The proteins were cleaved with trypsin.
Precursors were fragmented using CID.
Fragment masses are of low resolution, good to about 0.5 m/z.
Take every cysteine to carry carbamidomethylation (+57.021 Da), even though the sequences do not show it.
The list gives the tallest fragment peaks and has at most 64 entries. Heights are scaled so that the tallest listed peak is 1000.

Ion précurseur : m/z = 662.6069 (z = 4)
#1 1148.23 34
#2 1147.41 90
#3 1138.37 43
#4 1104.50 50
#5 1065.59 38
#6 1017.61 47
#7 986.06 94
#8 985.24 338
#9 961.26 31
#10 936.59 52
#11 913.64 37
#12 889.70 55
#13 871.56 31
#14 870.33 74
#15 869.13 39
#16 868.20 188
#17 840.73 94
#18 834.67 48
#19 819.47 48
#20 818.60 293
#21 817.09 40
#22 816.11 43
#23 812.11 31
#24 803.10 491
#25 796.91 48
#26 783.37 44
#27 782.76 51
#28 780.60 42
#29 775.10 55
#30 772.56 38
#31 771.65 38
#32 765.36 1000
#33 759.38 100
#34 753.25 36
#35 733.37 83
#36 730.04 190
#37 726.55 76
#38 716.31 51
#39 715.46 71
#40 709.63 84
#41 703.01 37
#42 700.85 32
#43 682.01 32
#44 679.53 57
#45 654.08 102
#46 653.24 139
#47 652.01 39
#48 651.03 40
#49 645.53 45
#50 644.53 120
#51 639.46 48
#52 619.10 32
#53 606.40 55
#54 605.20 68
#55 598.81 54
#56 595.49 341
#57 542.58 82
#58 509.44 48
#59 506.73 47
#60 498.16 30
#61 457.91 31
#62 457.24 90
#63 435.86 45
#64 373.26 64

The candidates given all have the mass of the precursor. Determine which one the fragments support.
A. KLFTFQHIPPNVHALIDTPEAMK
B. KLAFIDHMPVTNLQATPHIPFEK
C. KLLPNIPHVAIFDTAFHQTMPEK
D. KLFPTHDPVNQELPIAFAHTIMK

The answer is C.

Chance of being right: 0.99
Interpreted peaks:
y3 373.26
b8++ 457.24
b10++ 542.58
y10++ 595.49
y5 605.20
y11++ 653.24
b6 679.53
y12++ 726.55
b13++ 730.04
y6 733.37
y20+++ 765.36
b14++ 780.60
y21+++ 803.10
b15++ 816.11
y14++ 818.60
y22+++ 840.73
y15++ 868.20
y7 870.33
b16++ 889.70
b8 913.64
y16++ 936.59
y17++ 985.24
y8 1017.61
y20++ 1147.41